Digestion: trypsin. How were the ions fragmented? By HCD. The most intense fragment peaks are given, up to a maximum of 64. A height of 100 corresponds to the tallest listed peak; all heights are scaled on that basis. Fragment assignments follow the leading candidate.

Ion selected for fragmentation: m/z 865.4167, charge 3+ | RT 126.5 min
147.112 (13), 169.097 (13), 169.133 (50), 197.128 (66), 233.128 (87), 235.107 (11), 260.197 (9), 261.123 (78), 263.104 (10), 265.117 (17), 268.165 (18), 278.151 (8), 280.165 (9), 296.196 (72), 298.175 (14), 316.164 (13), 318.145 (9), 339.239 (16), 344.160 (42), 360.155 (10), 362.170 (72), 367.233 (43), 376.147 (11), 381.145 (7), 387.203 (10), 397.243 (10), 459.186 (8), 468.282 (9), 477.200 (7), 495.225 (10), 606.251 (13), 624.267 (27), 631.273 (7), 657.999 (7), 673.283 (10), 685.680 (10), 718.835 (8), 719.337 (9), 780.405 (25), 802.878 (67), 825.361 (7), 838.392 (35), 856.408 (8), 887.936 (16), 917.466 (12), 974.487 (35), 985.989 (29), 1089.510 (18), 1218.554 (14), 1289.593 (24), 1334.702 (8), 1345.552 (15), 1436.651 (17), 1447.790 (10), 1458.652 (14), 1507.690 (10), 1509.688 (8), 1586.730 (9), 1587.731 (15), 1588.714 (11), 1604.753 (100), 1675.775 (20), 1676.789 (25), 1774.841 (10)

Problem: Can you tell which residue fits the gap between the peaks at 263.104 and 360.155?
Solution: With a residue mass of 97.053, proline (P) matches the gap of 97.051.

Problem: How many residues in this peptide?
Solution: The peptide is 24 residues long.

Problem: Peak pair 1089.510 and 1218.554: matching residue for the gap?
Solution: The step is 129.044; glutamate (E) has residue mass 129.043 and matches it.

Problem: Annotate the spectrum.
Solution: y1 = 147.112, y2 = 260.197, y7 = 780.405, y8 = 917.466, y9 = 974.487, y10 = 1089.510, y11 = 1218.554, y12 = 1289.593, y13 = 1436.651, y13++ = 718.835, y14 = 1507.690, y15 = 1604.753, y15++ = 802.878, y16 = 1675.775, y16++ = 838.392, y17 = 1774.841, y17++ = 887.936, y19++ = 985.989, b2 = 263.104, b3 = 360.155, b5 = 624.267, y15-H2O = 1586.730, y15-NH3 = 1587.731, b5-H2O = 606.251, a2 = 235.107, int(VAP) = 268.165, int(TPV-H2O) = 280.165, int(PVV) = 296.196, int(TPV) = 298.175, int(PAF) = 316.164, int(PYT-H2O) = 344.160, int(PYT) = 362.170, int(PVVA) = 367.233, int(DPY) = 376.147, int(APAF) = 387.203, int(TPVV) = 397.243, int(DPYT) = 477.200, int(PAFAED) = 631.273, y13++ iso1 = 719.337, y16 iso1 = 1676.789

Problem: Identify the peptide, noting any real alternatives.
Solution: FDPYTPVVAPAFAEDGHGMFNAIK
Confidence: 99%
Competing matches: -

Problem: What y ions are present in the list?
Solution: y1, y2, y7, y8, y9, y10, y11, y12, y13, y14, y15, y16, y17 and y19.

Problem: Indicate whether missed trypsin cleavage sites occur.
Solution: No.